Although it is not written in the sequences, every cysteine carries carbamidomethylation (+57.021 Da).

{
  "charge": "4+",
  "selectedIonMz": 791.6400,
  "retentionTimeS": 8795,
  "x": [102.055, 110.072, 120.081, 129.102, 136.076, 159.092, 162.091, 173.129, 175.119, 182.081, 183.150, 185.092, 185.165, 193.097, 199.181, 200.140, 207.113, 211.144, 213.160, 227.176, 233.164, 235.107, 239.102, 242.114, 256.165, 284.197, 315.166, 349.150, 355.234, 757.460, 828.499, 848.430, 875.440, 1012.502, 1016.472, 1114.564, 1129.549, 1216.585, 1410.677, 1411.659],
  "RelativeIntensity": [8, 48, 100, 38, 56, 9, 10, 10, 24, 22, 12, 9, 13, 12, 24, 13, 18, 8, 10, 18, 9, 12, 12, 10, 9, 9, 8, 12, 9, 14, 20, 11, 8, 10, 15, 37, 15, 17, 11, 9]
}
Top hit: FSNISPEN(+0.98)HISLTNVVGHSLGCTWHSLR
Probability: 0.70
Not ruled out: FSNISPENHISLTN(+0.98)VVGHSLGCTWHSLR - 0.10; FSNISPENHISLTNVVGHSLGCTWHSLR isolated at M+1 - 0.05
From protein: Interferon-inducible double-stranded RNA-dependent protein kinase activator A (PRKRA, O75569); Species: Homo sapiens
Matched peaks, assuming the first:
ion	m/z
immonium E	102.055
immonium H	110.072
immonium F	120.081
immonium W	159.092
y1	175.119
int SP	185.092
a2	207.113
b2	235.107
int VVG	256.165
int SNI	315.166
b3	349.150
y18++	1012.502
y8	1016.472
y9	1129.549
y10	1216.585
y12	1410.677

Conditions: The sample under study is from Homo sapiens. Recorded for this sample: material: primary fibroblasts; treatment: interleukin 1-beta; extract: cytoplasmic fraction; method: Q Exactive, data-dependent, label-free. Proteins were digested with trypsin. The experiment used HCD for fragmentation.